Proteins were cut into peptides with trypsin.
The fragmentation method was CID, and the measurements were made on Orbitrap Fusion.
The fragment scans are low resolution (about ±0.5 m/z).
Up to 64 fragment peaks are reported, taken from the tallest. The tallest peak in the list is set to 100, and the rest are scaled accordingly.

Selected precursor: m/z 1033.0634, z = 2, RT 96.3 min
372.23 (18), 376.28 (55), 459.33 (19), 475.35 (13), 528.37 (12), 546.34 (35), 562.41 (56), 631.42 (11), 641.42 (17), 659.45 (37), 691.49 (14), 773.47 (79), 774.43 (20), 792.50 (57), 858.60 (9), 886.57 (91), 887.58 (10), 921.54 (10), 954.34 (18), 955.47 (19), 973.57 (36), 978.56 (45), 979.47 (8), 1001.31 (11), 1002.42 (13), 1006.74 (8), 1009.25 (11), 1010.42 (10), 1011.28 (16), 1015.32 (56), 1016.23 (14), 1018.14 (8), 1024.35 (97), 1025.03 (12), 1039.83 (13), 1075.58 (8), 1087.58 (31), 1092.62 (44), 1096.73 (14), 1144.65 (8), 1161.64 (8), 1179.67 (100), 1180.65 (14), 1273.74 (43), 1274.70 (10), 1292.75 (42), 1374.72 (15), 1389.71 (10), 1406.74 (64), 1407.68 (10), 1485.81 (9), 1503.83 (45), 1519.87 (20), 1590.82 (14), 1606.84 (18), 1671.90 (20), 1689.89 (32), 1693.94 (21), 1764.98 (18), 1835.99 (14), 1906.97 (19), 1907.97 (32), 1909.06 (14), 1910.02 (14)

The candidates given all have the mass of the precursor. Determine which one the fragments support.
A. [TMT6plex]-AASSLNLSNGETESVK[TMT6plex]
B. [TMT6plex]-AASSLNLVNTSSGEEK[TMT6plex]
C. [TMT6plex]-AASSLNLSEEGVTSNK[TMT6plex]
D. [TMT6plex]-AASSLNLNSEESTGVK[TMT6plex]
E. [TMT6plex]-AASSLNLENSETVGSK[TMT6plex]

A - [TMT6plex]-AASSLNLSNGETESVK[TMT6plex]. Count of matched b and y ions: 29 for A, 17 for B, 17 for C, 19 for D and 16 for E.

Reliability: almost certain
Annotated peaks: b2 (372.23) | y1 (376.28) | b3 (459.33) | y2 (475.35) | b4-18 (528.37) | b4 (546.34) | y3 (562.41) | a5 (631.42) | b5-18 (641.42) | b5 (659.45) | y4 (691.49) | b6 (773.47) | b6 iso1 (774.43) | y5 (792.50) | a7 (858.60) | b7 (886.57) | b7 iso1 (887.58) | y6 (921.54) | b8 (973.57) | y7 (978.56) | y7 iso1 (979.47) | parent-18^2+ (1024.35) | y8-17 (1075.58) | b9 (1087.58) | y8 (1092.62) | b10 (1144.65) | y9-18 (1161.64) | y9 (1179.67) | y9 iso1 (1180.65) | b11 (1273.74) | y10 (1292.75) | b12 (1374.72) | y11-17 (1389.71) | y11 (1406.74) | y11 iso1 (1407.68) | b13-18 (1485.81) | b13 (1503.83) | y12 (1519.87) | b14 (1590.82) | y13 (1606.84) | b15-18 (1671.90) | b15 (1689.89) | y14 (1693.94) | y15 (1764.98)